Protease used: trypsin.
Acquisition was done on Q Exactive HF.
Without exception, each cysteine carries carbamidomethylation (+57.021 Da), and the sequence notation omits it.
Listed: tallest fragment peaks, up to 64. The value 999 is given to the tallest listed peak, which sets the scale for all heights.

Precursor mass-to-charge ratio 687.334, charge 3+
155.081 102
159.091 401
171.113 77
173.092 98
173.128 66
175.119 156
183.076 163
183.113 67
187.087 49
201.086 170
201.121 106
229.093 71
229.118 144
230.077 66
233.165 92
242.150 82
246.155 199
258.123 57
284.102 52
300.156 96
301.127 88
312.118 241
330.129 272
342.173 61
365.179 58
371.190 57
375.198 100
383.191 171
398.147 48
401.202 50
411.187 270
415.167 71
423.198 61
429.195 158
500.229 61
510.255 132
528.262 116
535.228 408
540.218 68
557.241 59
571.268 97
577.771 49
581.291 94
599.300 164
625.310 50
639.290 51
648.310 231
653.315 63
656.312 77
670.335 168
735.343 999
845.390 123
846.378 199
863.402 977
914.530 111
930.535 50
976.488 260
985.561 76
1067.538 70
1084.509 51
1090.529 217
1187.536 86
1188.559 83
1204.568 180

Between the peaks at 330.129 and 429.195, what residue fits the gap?
Difference 99.066, in line with valine (V) (residue mass 99.068).

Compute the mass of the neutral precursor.
It is 2058.980 Da, since (m/z − 1.00728) × 3 gives that value.

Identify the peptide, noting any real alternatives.
1. EAEVVAAWNNLQSLCEAR (confidence 0.99)

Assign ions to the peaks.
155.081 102 ?
159.091 401 immonium W
171.113 77 int(VA)
173.092 98 a2
173.128 66 int(SL-CO)
175.119 156 y1
183.076 163 b2-H2O
183.113 67 int(SL-H2O)
187.087 49 ?
201.086 170 b2
201.121 106 int(SL)
229.093 71 int(NN)
229.118 144 int(EV)
230.077 66 ?
233.165 92 ?
242.150 82 int(LQ)
246.155 199 y2
258.123 57 int(AW)
284.102 52 ?
300.156 96 int(AEV)
301.127 88 int(WN)
312.118 241 b3-H2O
330.129 272 b3
342.173 61 ?
365.179 58 ?
371.190 57 ?
375.198 100 y3
383.191 171 ?
398.147 48 ?
401.202 50 a4
411.187 270 b4-H2O
415.167 71 ?
423.198 61 y7-H2O++
429.195 158 b4
500.229 61 ?
510.255 132 b5-H2O
528.262 116 b5
535.228 408 y4
540.218 68 ?
557.241 59 ?
571.268 97 ?
577.771 49 ?
581.291 94 b6-H2O
599.300 164 b6
625.310 50 ?
639.290 51 ?
648.310 231 y5
653.315 63 ?
656.312 77 ?
670.335 168 b7
735.343 999 y6
845.390 123 y7-H2O
846.378 199 y7-NH3
863.402 977 y7
914.530 111 ?
930.535 50 ?
976.488 260 y8
985.561 76 ?
1067.538 70 ?
1084.509 51 b10
1090.529 217 y9
1187.536 86 y10-NH3
1188.559 83 ?
1204.568 180 y10